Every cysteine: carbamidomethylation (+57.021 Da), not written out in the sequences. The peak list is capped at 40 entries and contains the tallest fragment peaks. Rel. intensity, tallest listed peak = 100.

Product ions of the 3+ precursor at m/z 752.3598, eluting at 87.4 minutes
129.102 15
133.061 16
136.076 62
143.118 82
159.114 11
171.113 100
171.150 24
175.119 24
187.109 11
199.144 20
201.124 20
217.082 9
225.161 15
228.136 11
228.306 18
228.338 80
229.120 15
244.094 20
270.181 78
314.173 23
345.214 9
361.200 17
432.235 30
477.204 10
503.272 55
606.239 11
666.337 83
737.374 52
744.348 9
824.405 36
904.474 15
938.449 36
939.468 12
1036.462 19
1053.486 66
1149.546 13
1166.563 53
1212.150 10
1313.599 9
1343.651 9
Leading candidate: AVVVDLDETM(+15.99)LDNSAYAAWR
Assignment confidence: 0.99
Alternatives: none
Modifications: oxidation on M10 | Calculated monoisotopic mass: 2254.0576 Da | Mass error: -0.0 ppm | Share of listed intensity explained: 74% | Backbone bonds with an ion: 13 of 19 | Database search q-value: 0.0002 | Protein match: Outer membrane protein P4 (hel, A0AAX2J3Y7) | Residues: 68-87 | Organism: Kingella kingae | Order not fixed by the main ion series: A1-V2, V4-T9
Matched peaks:
129.102 15 ?
133.061 16 ?
136.076 62 imm Y
143.118 82 a2
159.114 11 ?
171.113 100 b2
171.150 24 internal VV-CO
175.119 24 y1
187.109 11 ?
199.144 20 internal VV
201.124 20 internal DL-CO
217.082 9 ?
225.161 15 ?
228.136 11 ?
228.306 18 ?
228.338 80 ?
229.120 15 internal DL
244.094 20 ?
270.181 78 b3
314.173 23 internal VVD
345.214 9 ?
361.200 17 y2
432.235 30 y3
477.204 10 internal TM(+15.99)LD
503.272 55 y4
606.239 11 ?
666.337 83 y5
737.374 52 y6
744.348 9 ?
824.405 36 y7
904.474 15 ?
938.449 36 y8
939.468 12 ?
1036.462 19 ?
1053.486 66 y9
1149.546 13 ?
1166.563 53 y10
1212.150 10 ?
1313.599 9 y11
1343.651 9 ?

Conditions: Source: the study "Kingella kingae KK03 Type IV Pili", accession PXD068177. Taxon: Kingella kingae PYKK081. Experimental condition: strain: KK03; genotype: wild type; material: purified type IV pili; medium: chocolate agar. Digest: trypsin. Acquired on Orbitrap Exploris 480.